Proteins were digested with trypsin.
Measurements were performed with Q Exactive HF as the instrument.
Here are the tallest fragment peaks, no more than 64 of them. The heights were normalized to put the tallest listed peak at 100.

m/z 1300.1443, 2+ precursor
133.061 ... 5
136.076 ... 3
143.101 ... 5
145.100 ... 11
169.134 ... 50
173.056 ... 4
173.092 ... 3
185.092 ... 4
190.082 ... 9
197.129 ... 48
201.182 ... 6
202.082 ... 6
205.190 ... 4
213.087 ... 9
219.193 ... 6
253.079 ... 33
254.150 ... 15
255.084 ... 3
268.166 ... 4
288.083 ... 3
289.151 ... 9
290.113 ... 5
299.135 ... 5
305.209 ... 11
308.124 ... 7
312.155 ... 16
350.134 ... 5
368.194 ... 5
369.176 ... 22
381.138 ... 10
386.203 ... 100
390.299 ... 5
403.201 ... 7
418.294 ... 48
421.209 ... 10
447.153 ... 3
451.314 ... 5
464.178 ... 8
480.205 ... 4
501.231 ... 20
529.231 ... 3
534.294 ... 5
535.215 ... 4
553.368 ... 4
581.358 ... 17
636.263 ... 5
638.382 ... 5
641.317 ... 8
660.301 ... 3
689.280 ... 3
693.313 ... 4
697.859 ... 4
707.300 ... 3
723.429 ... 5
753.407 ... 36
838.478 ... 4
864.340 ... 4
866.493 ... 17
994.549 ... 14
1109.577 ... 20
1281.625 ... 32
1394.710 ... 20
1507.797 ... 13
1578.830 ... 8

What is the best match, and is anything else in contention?
  [+304.2054]-IYGDIQDGDLLATANSFDPVGN (prob. 0.99)

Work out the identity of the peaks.
y1+ +N 133.061, y2+ +G 190.082, y3+ +V 289.151, y4+ +P 386.203, y5+ +D 501.231, b1+ +[+304.2054]-I 418.294, b2+ +Y 581.358, b3+ +G 638.382, b4+ +D 753.407, b5+ +I 866.493, b6+ +Q 994.549, b7+ +D 1109.577, b9+ +GD 1281.625, b10+ +L 1394.710, b11+ +L 1507.797, b12+ +A 1578.830, y2-NH3+ 173.056, y4-H2O+ 368.194, y4-NH3+ 369.176, a1+ 390.299, a2+ 553.368, int. PV-CO 169.134, int. AT 173.092, int. DP-CO 185.092, int. PV 197.129, int. NS 202.082, int. DP 213.087, int. PVG 254.150, int. DGD 288.083, int. DPV 312.155, int. SFD 350.134, int. NSFD 464.178, imm Y 136.076

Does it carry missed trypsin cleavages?
None present.